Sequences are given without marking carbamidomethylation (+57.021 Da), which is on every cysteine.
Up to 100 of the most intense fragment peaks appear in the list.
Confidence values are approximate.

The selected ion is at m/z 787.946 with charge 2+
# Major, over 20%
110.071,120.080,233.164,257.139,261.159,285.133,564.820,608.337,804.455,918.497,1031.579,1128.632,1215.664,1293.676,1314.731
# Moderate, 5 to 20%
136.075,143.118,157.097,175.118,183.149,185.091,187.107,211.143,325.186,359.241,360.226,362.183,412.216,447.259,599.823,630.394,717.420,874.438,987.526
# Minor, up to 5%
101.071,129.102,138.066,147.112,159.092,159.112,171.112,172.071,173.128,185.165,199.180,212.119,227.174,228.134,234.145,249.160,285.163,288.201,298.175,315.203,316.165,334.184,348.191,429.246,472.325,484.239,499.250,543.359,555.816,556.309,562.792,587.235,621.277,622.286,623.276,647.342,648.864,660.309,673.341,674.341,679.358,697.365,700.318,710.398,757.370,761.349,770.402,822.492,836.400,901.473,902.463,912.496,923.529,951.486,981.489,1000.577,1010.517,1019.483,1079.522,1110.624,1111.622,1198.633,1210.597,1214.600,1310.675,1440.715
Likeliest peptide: FIVSPLNSSSALALR
Reliability: 99%
Molecular formula: C71H119N19O21; Theoretical neutral mass: 1573.8828 Da; Matched intensity: 72%; Bond coverage: 13 of 14; Protein match: Guanine nucleotide-binding protein-like 3 (GNL3, Q9BVP2); Neutral mass: 1573.877 Da
Assignments:
mz,ion
233.164,a2
1128.632,y11
261.159,b2
1215.664,y12
120.080,immonium F
564.820,y11++
918.497,y9
1314.731,y13
804.455,y8
608.337,y12++
1031.579,y10
717.420,y7
360.226,b3
183.149,internal-PL-CO
187.107,internal-VS
211.143,internal-PL
447.259,b4
175.118,y1
630.394,y6
185.091,internal-SP
325.186,internal-PLN
359.241,y3
157.097,internal-SP-CO
599.823,y12-NH3++
412.216,internal-SPLN
555.816,y11-H2O++
556.309,y11-NH3++
298.175,internal-SPL
159.112,internal-VS-CO
288.201,y2
1198.633,b12-H2O
472.325,y4
1110.624,y11-H2O
543.359,y5
901.473,y9-NH3
429.246,b4-H2O
648.864,y13-H2O++
499.250,internal-PLNSS
228.134,internal-LN

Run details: The sample is from Homo sapiens. Sample details: material: cultured cells; method: SILAC triplex (light, medium, heavy), Q Exactive HCD DDA; mixed cell types: embryonic stem cells, embryonic stem cell-derived MSC, bone marrow-derived MSC; extract: chromatin-bound protein fraction; fraction: 12. The fragments were produced by HCD.